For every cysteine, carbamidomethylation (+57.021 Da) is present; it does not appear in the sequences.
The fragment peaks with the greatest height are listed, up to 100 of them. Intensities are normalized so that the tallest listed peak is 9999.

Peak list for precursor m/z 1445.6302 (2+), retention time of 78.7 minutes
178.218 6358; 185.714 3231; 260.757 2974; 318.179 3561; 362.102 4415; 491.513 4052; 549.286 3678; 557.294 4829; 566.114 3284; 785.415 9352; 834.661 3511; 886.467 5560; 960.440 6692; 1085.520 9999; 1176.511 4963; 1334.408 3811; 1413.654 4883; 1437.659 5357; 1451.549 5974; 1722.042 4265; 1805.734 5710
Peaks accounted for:
549.286  y5
1085.520  y9
960.440  b8
1176.511  b10
1451.549  b12
1805.734  b16
Sequences that fit:
- LSEERTEDTDCDGSPLPEYFTEATK: 60%
- anything else: 40%

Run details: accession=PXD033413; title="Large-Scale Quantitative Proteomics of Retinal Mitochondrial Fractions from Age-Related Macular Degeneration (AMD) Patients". This one is from Homo sapiens. Recorded for this sample: material: retinal pigment epithelium, organelle-enriched fraction; clinical group: no AMD (Minnesota Grading System stage 1). Proteins were subjected to digestion with trypsin. Spectra from Orbitrap Fusion Lumos.